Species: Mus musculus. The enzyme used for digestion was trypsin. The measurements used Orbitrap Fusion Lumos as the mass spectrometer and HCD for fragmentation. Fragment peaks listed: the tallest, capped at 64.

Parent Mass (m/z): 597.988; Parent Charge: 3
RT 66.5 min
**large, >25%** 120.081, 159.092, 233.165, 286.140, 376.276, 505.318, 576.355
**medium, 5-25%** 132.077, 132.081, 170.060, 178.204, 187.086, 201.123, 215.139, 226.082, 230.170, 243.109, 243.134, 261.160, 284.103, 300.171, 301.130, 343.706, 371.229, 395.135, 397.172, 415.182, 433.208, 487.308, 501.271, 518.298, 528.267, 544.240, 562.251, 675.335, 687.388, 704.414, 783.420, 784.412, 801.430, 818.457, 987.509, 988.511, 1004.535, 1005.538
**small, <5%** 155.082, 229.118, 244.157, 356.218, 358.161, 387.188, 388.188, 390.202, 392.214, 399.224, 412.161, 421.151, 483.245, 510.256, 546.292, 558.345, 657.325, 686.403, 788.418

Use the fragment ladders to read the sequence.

With a charge of 3+, the precursor at m/z 597.988 amounts to 1790.942 Da as a neutral molecule.

y ions read from the C-terminal end; the starting point is water plus a proton (19.018):
y1 376.276: +357.258 = K(+229.16)
y2 505.318: +129.042 = E
y3 576.355: +71.037 = A
y4 704.414: +128.059 = Q
y5 818.457: +114.043 = N
y6 1004.535: +186.078 = W
Remainder from the last y ion to MH+: 787.41 = a gap, left open

b series, N-terminal end first, starting from the mass of a proton (1.007):
b2 261.160: +260.153 = tentatively F + L/I, order unknown
b4 433.208: +172.048 = tentatively D + G, order unknown
b5 546.292: +113.084 = L/I
b6 675.335: +129.043 = E
b7 788.418: +113.083 = L/I

Partial sequence: <260.153><172.048>LELWNQAEK[+229.1629]. L stands for leucine or isoleucine, which have the same mass.

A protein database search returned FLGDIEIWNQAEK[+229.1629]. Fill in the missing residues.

FL weighs 260.152, for the gap of 260.153.
GD weighs 172.048, for the gap of 172.048.
Peptide mass: 1790.941 Da (calculated).

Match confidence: 99%
Ions assigned: 376.28 -> y1+ | 505.32 -> y2+ | 576.36 -> y3+ | 704.41 -> y4+ | 818.46 -> y5+ | 1004.54 -> y6+ | 261.16 -> b2+ | 433.21 -> b4+ | 546.29 -> b5+ | 675.34 -> b6+ | 788.42 -> b7+ | 487.31 -> y2-H2O+ | 244.16 -> y2-H2O++ | 558.35 -> y3-H2O+ | 686.40 -> y4-H2O+ | 687.39 -> y4-NH3+ | 343.71 -> y4-H2O++ | 801.43 -> y5-NH3+ | 987.51 -> y6-NH3+ | 300.17 -> b3-H2O+ | 657.33 -> b6-H2O+ | 233.17 -> a2+ | 518.30 -> a5+ | 201.12 -> int(DI-CO) | 215.14 -> int(IE-CO) | 229.12 -> int(DI) | 243.11 -> int(NQ) | 243.13 -> int(IE) | 286.14 -> int(LGD) | 301.13 -> int(WN) | 356.22 -> int(IEI) | 358.16 -> int(DIE) | 399.22 -> int(LGDI) | 415.18 -> int(GDIE) | 120.08 -> imm. F | 159.09 -> imm. W | 230.17 -> tag ion | 988.51 -> y6-NH3+ isotope | 1005.54 -> y6+ isotope